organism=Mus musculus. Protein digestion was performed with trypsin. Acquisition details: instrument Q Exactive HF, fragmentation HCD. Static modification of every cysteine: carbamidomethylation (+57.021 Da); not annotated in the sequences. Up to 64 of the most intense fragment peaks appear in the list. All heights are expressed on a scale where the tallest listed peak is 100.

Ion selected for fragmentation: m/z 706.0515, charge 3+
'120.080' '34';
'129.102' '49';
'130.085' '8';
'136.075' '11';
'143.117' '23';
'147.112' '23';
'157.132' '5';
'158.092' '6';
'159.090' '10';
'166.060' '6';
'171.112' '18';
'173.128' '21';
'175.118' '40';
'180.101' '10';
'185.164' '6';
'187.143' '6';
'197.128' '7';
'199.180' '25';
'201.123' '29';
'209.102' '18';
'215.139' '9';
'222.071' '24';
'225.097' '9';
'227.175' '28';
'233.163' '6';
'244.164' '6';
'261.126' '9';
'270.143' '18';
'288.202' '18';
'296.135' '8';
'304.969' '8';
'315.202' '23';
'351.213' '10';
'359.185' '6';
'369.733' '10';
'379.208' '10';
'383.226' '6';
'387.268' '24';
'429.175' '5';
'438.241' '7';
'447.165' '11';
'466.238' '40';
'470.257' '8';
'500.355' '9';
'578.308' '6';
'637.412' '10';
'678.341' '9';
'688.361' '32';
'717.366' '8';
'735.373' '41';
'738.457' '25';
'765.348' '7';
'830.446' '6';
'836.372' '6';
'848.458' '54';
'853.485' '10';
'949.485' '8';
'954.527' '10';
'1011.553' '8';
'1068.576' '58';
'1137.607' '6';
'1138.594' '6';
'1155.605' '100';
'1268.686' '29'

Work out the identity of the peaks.
a2 at 143.117, y1-NH3 at 158.092, b2 at 171.112, int. IS-CO at 173.128, y1 at 175.118, int. LI-CO at 199.180, int. IS at 201.123, int. AH at 209.102, int. HS at 225.097, int. LI at 227.175, int. PTA at 270.143, y2 at 288.202, int. AHS at 296.135, a4 at 351.213, b8-H2O(2+) at 359.185, y6(2+) at 369.733, b4 at 379.208, int. PTAL at 383.226, y3 at 387.268, a5 at 438.241, b5 at 466.238, y4 at 500.355, y11(2+) at 578.308, y5 at 637.412, b8-H2O at 717.366, b8 at 735.373, y6 at 738.457, b9-H2O at 830.446, b9 at 848.458, y7 at 853.485, y8 at 954.527, y9 at 1011.553, y10 at 1068.576, y11-H2O at 1137.607, y11 at 1155.605, y12 at 1268.686

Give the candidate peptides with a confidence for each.
AVAHSPTALISGGTDTHLVIR
Probability correct: 0.99

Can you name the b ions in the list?
b2, b4, b5, b8 and b9.